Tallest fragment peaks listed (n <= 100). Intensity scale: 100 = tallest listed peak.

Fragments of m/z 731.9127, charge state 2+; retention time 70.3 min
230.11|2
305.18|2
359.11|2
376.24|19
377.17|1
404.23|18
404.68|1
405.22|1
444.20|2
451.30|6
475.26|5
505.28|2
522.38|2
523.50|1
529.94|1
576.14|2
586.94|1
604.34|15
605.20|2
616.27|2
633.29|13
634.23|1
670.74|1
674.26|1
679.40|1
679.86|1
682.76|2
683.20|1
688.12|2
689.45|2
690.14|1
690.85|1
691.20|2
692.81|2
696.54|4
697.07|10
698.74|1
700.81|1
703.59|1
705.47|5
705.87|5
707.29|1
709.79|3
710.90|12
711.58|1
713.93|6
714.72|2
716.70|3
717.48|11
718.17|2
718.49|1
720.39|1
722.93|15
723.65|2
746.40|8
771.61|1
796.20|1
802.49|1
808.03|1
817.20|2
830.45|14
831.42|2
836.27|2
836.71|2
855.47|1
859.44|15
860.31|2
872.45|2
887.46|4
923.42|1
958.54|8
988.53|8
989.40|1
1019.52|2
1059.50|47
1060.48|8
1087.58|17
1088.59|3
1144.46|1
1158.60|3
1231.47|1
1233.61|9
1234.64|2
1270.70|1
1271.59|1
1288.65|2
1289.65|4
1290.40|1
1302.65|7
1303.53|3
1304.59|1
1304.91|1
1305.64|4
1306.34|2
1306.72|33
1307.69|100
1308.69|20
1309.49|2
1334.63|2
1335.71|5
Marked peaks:
576.14 → y6
633.29 → y7 +G
746.40 → y8 +I
859.44 → y9 +L
988.53 → y10 +E
1059.50 → y11 +A
404.23 → b1 +[TMTpro]-V
475.26 → b2 +A
604.34 → b3 +E
717.48 → b4 +L
830.45 → b5 +I
887.46 → b6 +G
958.54 → b7 +A
1087.58 → b8 +E
1288.65 → b11 +GSG
376.24 → a1 or y4
722.93 → precursor-H2O++
605.20 → b3 iso1
634.23 → y7 iso1
831.42 → b5 iso1
860.31 → y9 iso1
989.40 → y10 iso1
1060.48 → y11 iso1
1088.59 → b8 iso1
Proposed sequence: [TMTpro]-VAELIGAEGSGR (99%)
Calculated mass: 1461.8112 Da
Mass error: -0.2 ppm
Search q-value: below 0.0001
Species: Streptomyces formicae
Precursor neutral mass: 1461.811 Da
Order not shown by the fragments: G9-G11

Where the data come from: This sample is of Streptomyces formicae origin. Conditions of this sample: material: whole-cell biomass; medium: SFM agar; time: 5 days growth. Digestion enzyme: trypsin. Note that the data were acquired on Orbitrap Eclipse with CID fragmentation. Fragments were measured at unit resolution, so match them within 0.5 m/z.